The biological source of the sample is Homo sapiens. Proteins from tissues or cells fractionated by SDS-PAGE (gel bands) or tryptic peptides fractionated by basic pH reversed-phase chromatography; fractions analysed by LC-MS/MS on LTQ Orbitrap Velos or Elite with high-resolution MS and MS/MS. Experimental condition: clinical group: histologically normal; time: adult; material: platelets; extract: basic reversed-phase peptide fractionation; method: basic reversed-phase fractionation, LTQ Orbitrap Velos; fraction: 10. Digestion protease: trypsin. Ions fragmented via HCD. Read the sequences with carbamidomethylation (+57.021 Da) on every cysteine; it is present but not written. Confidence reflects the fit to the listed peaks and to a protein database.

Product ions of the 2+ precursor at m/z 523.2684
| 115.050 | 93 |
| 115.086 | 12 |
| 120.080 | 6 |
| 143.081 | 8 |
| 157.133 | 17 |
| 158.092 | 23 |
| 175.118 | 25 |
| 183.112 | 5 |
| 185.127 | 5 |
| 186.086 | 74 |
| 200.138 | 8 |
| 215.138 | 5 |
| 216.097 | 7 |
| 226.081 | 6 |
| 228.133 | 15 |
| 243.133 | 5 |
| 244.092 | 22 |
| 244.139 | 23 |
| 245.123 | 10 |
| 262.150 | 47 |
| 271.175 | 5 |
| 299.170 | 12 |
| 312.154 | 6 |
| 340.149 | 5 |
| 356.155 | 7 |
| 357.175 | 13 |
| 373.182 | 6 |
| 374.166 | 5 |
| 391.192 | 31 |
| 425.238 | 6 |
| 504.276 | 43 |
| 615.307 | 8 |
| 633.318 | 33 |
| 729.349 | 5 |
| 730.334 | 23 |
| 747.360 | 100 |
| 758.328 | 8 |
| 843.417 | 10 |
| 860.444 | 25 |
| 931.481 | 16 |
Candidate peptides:
1. [Carbamyl]-AALNEIESR	confident
Mods: carbamylation on the N-terminus | Precursor mass error: +2.2 ppm | Protein's organism: Homo sapiens | Stretches of unproven order: none
Assignments: 115.050 b1+, 157.133 internal AL-CO, 158.092 a2+, 175.118 y1+, 185.127 internal AL, 186.086 b2+, 200.138 internal LN-CO, 215.138 internal EI-CO, 216.097 internal NE-CO, 226.081 internal NE-H2O, 228.133 internal LN, 243.133 internal EI, 244.092 internal NE, 244.139 y2-H2O+, 245.123 y2-NH3+, 262.150 y2+, 271.175 a3+, 299.170 b3+, 357.175 internal LNE, 373.182 y3-H2O+, 374.166 y3-NH3+, 391.192 y3+, 504.276 y4+, 615.307 y5-H2O+, 633.318 y5+, 729.349 y6-H2O+, 730.334 y6-NH3+, 747.360 y6+, 843.417 y7-NH3+, 860.444 y7+, 931.481 y8+